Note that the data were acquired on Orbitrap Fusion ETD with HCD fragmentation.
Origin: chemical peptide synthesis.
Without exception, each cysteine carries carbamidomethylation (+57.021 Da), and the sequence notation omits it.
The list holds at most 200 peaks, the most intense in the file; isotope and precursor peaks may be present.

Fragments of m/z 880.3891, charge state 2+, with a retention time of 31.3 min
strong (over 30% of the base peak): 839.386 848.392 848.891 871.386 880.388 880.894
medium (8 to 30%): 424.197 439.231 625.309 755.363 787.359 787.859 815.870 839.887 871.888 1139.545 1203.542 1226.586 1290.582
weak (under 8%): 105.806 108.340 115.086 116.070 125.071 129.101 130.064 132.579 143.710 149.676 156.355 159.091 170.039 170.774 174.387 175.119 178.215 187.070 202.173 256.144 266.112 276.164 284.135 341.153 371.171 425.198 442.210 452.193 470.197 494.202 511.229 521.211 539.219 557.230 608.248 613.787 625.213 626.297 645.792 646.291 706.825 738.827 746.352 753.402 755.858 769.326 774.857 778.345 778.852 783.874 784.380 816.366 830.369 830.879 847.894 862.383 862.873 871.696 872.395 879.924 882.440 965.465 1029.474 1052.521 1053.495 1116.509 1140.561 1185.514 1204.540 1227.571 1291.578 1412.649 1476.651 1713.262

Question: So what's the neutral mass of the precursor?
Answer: It comes to 1758.764 Da, via (m/z − 1.00728) × 2.

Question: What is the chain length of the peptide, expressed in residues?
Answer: Length: 14 residues.

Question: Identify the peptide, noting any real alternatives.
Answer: EGPWSSSM(ox)EKWYTR
Chance of being right: 99%

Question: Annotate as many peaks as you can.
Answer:
175.119 → y(1)
276.164 → y(2)
439.231 → y(3)
625.309 → y(4)
753.402 → y(5)
882.440 → y(6)
1029.474 → y(7)
1116.509 → y(8)
1203.542 → y(9)
1290.582 → y(10)
645.792 → y(10)^2
1476.651 → y(11)
738.827 → y(11)^2
787.359 → y(12)^2
815.870 → y(13)^2
187.070 → b(2)
470.197 → b(4)
557.230 → b(5)
1052.521 → y(8)-64
1139.545 → y(9)-64
1185.514 → y(9)-18
1226.586 → y(10)-64
613.787 → y(10)-64^2
1412.649 → y(11)-64
706.825 → y(11)-64^2
755.363 → y(12)-64^2
778.345 → y(12)-18^2
783.874 → y(13)-64^2
266.112 → b(3)-18
452.193 → b(4)-18
539.219 → b(5)-18
442.210 → a(4)
848.392 → precursor-64^2
871.386 → precursor-18^2
880.388 → precursor^2
256.144 → internal PW-28
284.135 → internal PW
371.171 → internal PWS
159.091 → imm(W)
646.291 → y(10)^2 13C
755.858 → y(12)-64^2 13C
778.852 → y(12)-18^2 13C
784.380 → y(13)-64^2 13C
787.859 → y(12)^2 13C
816.366 → y(13)^2 13C
848.891 → precursor-64^2 13C
871.888 → precursor-18^2 13C
872.395 → precursor-18^2 13C2
880.894 → precursor^2 13C
1140.561 → y(9)-64 13C
1204.540 → y(9) 13C
1227.571 → y(10)-64 13C
1291.578 → y(10) 13C

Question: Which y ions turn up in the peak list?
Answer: y1, y2, y3, y4, y5, y6, y7, y8, y9, y10, y11, y12 and y13.